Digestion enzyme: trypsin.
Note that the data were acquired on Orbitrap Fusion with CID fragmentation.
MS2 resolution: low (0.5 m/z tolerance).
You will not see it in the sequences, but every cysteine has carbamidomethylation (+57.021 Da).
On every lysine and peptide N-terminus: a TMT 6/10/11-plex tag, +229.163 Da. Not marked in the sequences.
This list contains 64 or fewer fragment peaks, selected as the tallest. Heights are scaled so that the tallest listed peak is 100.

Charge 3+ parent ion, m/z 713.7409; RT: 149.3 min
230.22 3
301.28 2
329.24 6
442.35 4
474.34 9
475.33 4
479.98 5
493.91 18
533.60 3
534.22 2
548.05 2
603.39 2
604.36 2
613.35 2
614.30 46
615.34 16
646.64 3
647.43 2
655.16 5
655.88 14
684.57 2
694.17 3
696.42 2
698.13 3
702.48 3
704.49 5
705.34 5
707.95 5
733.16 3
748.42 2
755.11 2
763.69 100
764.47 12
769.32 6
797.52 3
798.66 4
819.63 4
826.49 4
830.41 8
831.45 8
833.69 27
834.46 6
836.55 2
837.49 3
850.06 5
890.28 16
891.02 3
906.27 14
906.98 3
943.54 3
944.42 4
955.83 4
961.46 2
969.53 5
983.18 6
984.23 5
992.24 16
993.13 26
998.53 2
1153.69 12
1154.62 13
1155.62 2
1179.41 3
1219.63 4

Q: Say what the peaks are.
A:
- 474.34: y3 +LWR
- 603.39: y4 +E
- 943.54: y7 +LVQ
- 1153.69: y9 +PL
- 763.69: y12++ +SER
- 906.27: y15++ +LGD
- 329.24: b1 +V
- 442.35: b2 +L
- 614.30: b4 +GD
- 493.91: b7++ +SER
- 833.69: b13++
- 890.28: b14++ +L
- 983.18: b15++ +W
- 969.53: b7-NH3
- 301.28: a1
- 655.88: y10++ or b10++
- 830.41: y6 or b6
- 475.33: y3 13C
- 615.34: b4 13C

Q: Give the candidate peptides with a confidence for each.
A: VLGDSERPLLVQELWR
Estimated probability: 0.99

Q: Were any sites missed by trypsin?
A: There are none.

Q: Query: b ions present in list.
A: b1, b2, b4, b7, b13, b14 and b15.